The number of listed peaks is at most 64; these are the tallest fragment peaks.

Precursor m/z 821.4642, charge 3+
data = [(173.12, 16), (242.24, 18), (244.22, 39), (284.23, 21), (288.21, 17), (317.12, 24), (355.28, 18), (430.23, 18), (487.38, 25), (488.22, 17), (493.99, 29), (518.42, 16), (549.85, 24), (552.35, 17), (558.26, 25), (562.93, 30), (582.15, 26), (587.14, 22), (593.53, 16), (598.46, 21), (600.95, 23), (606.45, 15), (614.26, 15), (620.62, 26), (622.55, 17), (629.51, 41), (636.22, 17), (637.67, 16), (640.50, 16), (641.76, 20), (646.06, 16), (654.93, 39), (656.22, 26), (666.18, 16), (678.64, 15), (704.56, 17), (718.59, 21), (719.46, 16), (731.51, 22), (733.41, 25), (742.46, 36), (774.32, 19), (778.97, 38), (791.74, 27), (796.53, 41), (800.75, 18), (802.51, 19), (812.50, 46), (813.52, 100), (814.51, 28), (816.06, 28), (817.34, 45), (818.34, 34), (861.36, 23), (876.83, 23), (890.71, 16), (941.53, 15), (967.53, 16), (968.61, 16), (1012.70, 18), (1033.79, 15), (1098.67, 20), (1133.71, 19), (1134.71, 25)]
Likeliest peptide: LGLVNDVVEAGGALAAAQALAAGIAAR
Confidence in the match: very likely
Precursor error: +2.2 ppm
Observed mass: 2461.371 Da
Peak assignments:
| m/z | ion |
|---|---|
| 317.12 | y3 |
| 430.23 | y4 |
| 487.38 | y5 |
| 244.22 | y5^2 |
| 558.26 | y6 |
| 629.51 | y7 |
| 742.46 | y8 |
| 813.52 | y9 |
| 941.53 | y10 |
| 1012.70 | y11 |
| 876.83 | y20^2 |
| 284.23 | b3 |
| 562.93 | b12^2 |
| 598.46 | b13^2 |
| 654.93 | b14^2 |
| 861.36 | b19^2 |
| 646.06 | b14-18^2 |
| 814.51 | y9+i |

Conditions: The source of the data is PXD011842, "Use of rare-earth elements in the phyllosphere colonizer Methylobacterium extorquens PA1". The sample under study is from Methylorubrum extorquens PA1. Sample details: strain: PA1; material: bacterial cells. Enzyme: trypsin. The mass spectrometer used was Orbitrap Fusion, with HCD as the fragmentation method. Fragment m/z values are accurate only to about 0.5.